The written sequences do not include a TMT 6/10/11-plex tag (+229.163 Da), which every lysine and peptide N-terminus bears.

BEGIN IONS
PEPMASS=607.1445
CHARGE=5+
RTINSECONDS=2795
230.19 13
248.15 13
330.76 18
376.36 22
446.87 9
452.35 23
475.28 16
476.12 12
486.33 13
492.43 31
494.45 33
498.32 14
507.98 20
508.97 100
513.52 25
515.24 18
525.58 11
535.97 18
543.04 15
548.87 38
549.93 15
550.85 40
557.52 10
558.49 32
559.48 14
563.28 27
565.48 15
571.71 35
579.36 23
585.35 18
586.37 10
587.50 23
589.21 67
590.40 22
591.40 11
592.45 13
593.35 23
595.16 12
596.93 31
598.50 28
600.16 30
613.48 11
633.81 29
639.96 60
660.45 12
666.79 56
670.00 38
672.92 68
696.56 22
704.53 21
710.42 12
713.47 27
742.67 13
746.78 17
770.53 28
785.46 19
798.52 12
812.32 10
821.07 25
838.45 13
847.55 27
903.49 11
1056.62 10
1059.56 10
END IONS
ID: AVLM[+15.9949]ENIVYLTNSLELEHIEVK (0.99)
Elemental formula: C131[13C]8H229N29[15N]2O41S
Matched intensity: 38%
Cleavages seen: 14 of 21
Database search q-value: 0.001
Protein: Leucine--tRNA ligase, cytoplasmic (LARS1, Q9P2J5)
Protein positions: 1018-1039
Taxon: Homo sapiens
Observed mass: 3030.686 Da
Interpreted peaks: 376.36 [y1+] | 475.28 [y2+] | 492.43 [y6++] | 508.97 [b7++] | 513.52 [b3+] | 548.87 [y7++] | 558.49 [b8++] | 613.48 [y8++] | 639.96 [y14+++ or b9++] | 660.45 [b4+] | 670.00 [y9++] | 672.92 [y15+++] | 713.47 [y10++] | 770.53 [y11++] | 821.07 [y12++] | 847.55 [b13++] | 903.49 [b6+]

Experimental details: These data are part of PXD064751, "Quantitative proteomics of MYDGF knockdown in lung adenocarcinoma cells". Source species: Homo sapiens. Enzyme: trypsin. The measurements used Orbitrap Fusion Lumos as the mass spectrometer and CID for fragmentation. Fragment masses are of low resolution, good to about 0.5 m/z.